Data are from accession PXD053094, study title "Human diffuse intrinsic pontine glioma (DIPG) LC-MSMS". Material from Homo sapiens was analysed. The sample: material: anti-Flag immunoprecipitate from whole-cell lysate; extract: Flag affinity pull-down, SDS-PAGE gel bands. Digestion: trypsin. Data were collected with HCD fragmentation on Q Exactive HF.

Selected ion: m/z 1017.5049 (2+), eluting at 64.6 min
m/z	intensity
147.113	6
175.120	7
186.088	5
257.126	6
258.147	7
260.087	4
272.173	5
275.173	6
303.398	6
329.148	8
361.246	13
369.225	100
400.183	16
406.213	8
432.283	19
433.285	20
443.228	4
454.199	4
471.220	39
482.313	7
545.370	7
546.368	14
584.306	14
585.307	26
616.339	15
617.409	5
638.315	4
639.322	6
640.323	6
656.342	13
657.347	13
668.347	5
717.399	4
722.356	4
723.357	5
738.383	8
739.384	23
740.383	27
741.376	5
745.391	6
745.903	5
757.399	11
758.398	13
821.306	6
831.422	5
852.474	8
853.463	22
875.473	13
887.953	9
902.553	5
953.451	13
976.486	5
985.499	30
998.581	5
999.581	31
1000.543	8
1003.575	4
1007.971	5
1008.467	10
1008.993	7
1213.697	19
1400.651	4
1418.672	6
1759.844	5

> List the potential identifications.
SGDLGDM(+15.99)EPLKGTTPLMQK
P(correct): 99%
Competing matches: none

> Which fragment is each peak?
147.113	y1
258.147	y2-NH3
260.087	b3
275.173	y2
406.213	y3
616.339	y5
717.399	y6
745.391	y13 2+
821.306	b8
831.422	y15 2+
875.473	y8
887.953	y16 2+
985.499	precursor-CH4SO 2+
1003.575	y9
1008.993	precursor-NH3 2+
1213.697	y11
1400.651	b14-H2O
1418.672	b14
1759.844	b17

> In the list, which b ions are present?
b3, b8, b14 and b17.

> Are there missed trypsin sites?
The count is 1, after K11.

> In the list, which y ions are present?
y1, y2, y3, y5, y6, y8, y9, y11, y13, y15 and y16.